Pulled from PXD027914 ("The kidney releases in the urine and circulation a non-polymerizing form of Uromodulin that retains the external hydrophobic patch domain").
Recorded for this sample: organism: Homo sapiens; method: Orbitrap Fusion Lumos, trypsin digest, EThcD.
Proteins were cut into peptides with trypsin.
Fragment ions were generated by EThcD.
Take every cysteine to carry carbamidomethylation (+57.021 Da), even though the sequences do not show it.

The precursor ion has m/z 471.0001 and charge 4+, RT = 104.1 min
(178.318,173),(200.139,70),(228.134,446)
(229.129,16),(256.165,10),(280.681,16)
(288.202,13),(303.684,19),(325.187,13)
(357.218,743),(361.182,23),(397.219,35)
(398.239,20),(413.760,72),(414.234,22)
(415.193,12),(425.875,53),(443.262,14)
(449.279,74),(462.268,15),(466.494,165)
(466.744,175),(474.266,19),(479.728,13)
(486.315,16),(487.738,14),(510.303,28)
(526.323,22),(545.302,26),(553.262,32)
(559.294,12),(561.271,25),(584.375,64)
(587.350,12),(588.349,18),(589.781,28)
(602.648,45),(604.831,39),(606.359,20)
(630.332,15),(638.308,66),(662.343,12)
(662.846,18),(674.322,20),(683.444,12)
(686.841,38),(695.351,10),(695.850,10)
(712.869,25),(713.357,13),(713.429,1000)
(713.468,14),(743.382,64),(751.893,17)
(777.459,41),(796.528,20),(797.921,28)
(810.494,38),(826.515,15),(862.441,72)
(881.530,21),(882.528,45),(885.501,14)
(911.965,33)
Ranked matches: {"ELHILPGFFHDTLGER": 0.80, "ELHLLPGFFHDTLGER": 0.10}
The sequence fits with Ile and with Leu.
Fragment annotation (first sequence): 303.684: b_5^2, 361.182: y_3, 397.219: c_3, 425.875: y_11^3, 466.494: parent-H2O^4, 466.744: parent-NH3^4, 474.266: y_4, 479.728: z_8^2, 487.738: y_8^2, 510.303: c_4, 553.262: z_9^2, 559.294: z_5, 561.271: y_9^2, 588.349: b_5-H2O, 589.781: y_10^2, 604.831: c_10^2, 606.359: b_5, 638.308: y_11^2, 662.343: c_11^2, 662.846: c_11^2 13C, 674.322: z_6, 686.841: z_12^2, 695.351: b_12-H2O^2, 695.850: b_12-H2O^2 13C, 712.869: c_12^2, 743.382: z_13^2, 751.893: b_13-H2O^2, 777.459: c_7, 797.921: c_14^2, 862.441: c_15^2